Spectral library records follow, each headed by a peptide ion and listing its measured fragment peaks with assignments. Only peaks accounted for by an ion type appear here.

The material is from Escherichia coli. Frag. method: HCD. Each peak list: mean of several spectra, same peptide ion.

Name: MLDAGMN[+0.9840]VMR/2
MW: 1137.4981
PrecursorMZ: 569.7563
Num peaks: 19
86.097 50 Imm-L/I
104.053 41 Imm-M
159.076 4 internal DA-CO
175.119 15 y1
187.071 3 internal DA
201.123 5 internal LD-CO
217.137 100 a2
229.117 4 internal LD
244.092 5 internal DAG
245.132 15 b2
306.159 3 y2
360.158 12 b3
405.227 9 y3
520.255 6 y4
651.292 4 y5
708.316 15 y6
779.353 16 y7
894.379 23 y8
1007.458 4 y9
Estimated confidence: 99%